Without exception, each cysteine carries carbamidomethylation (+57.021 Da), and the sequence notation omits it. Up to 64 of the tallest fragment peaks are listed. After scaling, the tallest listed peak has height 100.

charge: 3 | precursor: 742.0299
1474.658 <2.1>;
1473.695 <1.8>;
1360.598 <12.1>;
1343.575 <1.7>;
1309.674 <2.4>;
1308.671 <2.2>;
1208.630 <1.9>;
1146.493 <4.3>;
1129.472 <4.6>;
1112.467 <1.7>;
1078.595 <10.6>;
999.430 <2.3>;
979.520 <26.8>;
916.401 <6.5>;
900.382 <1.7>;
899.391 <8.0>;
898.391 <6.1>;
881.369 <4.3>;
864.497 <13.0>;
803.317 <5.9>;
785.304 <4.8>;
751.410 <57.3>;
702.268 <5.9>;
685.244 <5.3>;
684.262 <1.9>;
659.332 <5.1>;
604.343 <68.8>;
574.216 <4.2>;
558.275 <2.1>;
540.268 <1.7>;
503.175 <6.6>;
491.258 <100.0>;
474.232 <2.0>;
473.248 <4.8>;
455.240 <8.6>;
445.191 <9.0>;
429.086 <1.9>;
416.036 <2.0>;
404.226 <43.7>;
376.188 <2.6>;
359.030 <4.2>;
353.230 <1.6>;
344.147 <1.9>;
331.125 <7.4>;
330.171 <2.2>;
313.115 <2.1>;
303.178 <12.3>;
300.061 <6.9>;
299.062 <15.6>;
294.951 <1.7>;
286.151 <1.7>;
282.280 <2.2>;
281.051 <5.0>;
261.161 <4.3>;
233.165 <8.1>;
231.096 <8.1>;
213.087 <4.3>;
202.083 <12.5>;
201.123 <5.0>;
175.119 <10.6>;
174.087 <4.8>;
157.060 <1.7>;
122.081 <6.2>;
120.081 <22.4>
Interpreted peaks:
120.081	immonium F
174.087	a2+
175.119	y1+
201.123	internal IS
202.083	b2+
213.087	internal TE-H2O
231.096	internal TE
233.165	internal LF-CO
261.161	internal LF
286.151	y2-NH3+
303.178	y2+
313.115	b3-H2O+
331.125	b3+
344.147	internal EVD
376.188	internal DLF
404.226	y3+
445.191	internal TEVD
473.248	y4-H2O+
474.232	y4-NH3+
491.258	y4+
503.175	b5+
574.216	b6+
604.343	y5+
684.262	b7-H2O+
685.244	b7-NH3+
702.268	b7+
751.410	y6+
785.304	b8-H2O+
803.317	b8+
864.497	y7+
898.391	b9-H2O+
916.401	b9+
979.520	y8+
999.430	b10-H2O+
1078.595	y9+
1129.472	b11-NH3+
1146.493	b11+
1308.671	y11+
1309.674	y11+ isotope
1360.598	b13+
Suggested sequence: NSEGDAQTLTEVDLFISTQR
Chance of being right: 0.99
Modified residues: none
Calculated monoisotopic mass: 2223.0655 Da
Share of listed intensity explained: 85%
Protein's organism: Homo sapiens
Observed mass: 2223.068 Da

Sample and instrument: Sample organism: Homo sapiens. The technique used to fragment the peptides was HCD.